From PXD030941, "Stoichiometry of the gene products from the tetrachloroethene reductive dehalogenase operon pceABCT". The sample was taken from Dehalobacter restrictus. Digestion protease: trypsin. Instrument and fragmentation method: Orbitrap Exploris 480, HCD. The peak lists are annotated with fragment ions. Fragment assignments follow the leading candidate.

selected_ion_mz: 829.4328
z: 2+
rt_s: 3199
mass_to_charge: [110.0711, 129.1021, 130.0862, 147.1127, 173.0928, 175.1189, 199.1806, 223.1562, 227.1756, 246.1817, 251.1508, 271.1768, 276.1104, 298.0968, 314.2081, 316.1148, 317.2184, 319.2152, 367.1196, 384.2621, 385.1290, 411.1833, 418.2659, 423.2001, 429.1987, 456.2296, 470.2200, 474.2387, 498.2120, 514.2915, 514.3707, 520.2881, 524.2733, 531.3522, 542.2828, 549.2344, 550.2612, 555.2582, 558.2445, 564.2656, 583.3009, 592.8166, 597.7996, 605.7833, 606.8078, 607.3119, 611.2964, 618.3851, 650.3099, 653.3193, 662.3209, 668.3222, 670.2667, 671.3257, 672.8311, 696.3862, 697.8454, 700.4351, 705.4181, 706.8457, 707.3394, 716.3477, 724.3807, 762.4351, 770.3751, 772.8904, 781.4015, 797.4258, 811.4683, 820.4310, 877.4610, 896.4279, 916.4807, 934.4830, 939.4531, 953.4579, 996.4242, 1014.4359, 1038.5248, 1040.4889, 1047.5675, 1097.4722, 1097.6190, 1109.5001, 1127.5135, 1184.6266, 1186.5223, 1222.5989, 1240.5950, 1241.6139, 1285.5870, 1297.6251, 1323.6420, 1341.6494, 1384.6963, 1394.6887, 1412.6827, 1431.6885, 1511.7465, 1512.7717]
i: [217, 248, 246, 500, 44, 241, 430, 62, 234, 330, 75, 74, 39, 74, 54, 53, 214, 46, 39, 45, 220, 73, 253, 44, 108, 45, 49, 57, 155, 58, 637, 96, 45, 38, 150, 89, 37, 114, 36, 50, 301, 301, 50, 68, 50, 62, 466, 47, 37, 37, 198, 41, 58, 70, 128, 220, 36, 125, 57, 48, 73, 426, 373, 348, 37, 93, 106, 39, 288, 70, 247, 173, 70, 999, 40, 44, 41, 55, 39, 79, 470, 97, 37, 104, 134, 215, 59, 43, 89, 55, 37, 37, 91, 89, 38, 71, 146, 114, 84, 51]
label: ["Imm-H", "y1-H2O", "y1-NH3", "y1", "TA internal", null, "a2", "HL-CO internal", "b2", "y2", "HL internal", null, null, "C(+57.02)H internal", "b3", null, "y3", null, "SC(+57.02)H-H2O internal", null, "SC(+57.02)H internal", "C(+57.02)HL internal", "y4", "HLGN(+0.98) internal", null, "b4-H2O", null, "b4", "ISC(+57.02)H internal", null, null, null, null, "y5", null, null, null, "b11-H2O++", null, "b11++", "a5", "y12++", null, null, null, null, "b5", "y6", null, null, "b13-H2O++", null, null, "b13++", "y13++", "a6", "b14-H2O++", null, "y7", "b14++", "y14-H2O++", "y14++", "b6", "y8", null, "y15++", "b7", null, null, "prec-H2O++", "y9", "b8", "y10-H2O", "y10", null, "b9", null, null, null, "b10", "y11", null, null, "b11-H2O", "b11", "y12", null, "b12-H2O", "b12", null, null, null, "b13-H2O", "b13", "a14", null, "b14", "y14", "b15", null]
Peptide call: LISC(+57.02)HLGN(+0.98)GSSLTAVK, 99%
Modifications: carbamidomethylation on C4 and deamidation on N8
Molecular formula: C70H120N20O24S
Mass error: +0.3 ppm
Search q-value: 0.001
Species: Dehalobacter restrictus
Measured neutral mass: 1656.851 Da
Order taken from the database: none